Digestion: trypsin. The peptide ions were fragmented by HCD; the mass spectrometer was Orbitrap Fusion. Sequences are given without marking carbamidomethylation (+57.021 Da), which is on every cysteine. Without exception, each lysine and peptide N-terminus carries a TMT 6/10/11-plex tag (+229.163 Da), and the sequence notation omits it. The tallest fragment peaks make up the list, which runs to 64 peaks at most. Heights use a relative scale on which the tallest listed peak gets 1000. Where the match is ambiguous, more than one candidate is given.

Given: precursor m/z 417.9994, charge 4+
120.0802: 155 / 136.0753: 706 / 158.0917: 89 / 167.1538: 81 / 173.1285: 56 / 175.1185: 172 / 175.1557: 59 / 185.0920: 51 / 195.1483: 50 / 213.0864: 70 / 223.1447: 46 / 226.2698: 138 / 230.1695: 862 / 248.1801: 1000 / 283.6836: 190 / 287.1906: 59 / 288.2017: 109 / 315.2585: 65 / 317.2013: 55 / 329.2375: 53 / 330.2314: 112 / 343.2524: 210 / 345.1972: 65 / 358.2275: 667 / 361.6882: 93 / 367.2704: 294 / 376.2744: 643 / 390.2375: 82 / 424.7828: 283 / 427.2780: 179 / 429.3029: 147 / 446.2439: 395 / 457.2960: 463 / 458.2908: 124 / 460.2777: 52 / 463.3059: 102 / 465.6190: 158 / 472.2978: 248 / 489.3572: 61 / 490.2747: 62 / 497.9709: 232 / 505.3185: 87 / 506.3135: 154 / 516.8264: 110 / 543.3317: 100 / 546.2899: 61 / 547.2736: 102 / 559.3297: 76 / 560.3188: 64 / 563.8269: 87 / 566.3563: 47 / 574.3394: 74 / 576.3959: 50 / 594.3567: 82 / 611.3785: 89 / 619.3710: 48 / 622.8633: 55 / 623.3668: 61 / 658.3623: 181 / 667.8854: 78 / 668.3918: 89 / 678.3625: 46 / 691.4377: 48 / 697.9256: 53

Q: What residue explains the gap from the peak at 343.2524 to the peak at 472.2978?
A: The step is 129.0454; glutamate (E) has residue mass 129.0426 and matches it.

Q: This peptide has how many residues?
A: 8 residues in total.

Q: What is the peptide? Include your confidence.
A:
#1 LEADYDKK (prob. 99%)

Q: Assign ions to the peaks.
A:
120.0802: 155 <unassigned> / 136.0753: 706 <immonium Y> / 158.0917: 89 <unassigned> / 167.1538: 81 <unassigned> / 173.1285: 56 <unassigned> / 175.1185: 172 <unassigned> / 175.1557: 59 <unassigned> / 185.0920: 51 <unassigned> / 195.1483: 50 <unassigned> / 213.0864: 70 <unassigned> / 223.1447: 46 <unassigned> / 226.2698: 138 <unassigned> / 230.1695: 862 <intact tag> / 248.1801: 1000 <unassigned> / 283.6836: 190 <unassigned> / 287.1906: 59 <unassigned> / 288.2017: 109 <unassigned> / 315.2585: 65 <a(1)> / 317.2013: 55 <unassigned> / 329.2375: 53 <unassigned> / 330.2314: 112 <unassigned> / 343.2524: 210 <b(1)> / 345.1972: 65 <unassigned> / 358.2275: 667 <unassigned> / 361.6882: 93 <unassigned> / 367.2704: 294 <y(2)²⁺> / 376.2744: 643 <y(1)> / 390.2375: 82 <unassigned> / 424.7828: 283 <y(3)²⁺> / 427.2780: 179 <unassigned> / 429.3029: 147 <unassigned> / 446.2439: 395 <unassigned> / 457.2960: 463 <unassigned> / 458.2908: 124 <unassigned> / 460.2777: 52 <unassigned> / 463.3059: 102 <unassigned> / 465.6190: 158 <unassigned> / 472.2978: 248 <b(2)> / 489.3572: 61 <unassigned> / 490.2747: 62 <unassigned> / 497.9709: 232 <unassigned> / 505.3185: 87 <unassigned> / 506.3135: 154 <y(4)²⁺> / 516.8264: 110 <unassigned> / 543.3317: 100 <b(3)> / 546.2899: 61 <unassigned> / 547.2736: 102 <unassigned> / 559.3297: 76 <unassigned> / 560.3188: 64 <unassigned> / 563.8269: 87 <y(5)²⁺> / 566.3563: 47 <unassigned> / 574.3394: 74 <unassigned> / 576.3959: 50 <unassigned> / 594.3567: 82 <unassigned> / 611.3785: 89 <unassigned> / 619.3710: 48 <unassigned> / 622.8633: 55 <unassigned> / 623.3668: 61 <unassigned> / 658.3623: 181 <b(4)> / 667.8854: 78 <unassigned> / 668.3918: 89 <unassigned> / 678.3625: 46 <unassigned> / 691.4377: 48 <unassigned> / 697.9256: 53 <unassigned>

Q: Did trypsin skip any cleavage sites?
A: 1, after K7.

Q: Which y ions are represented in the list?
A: y1, y2, y3, y4 and y5.

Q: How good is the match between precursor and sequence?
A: The mass error is -1.1 ppm, as the calculated m/z is 417.9998.

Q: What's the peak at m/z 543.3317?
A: That peak, m/z 543.3317, is b(3): the first 3 residues (LEA), charge 1+.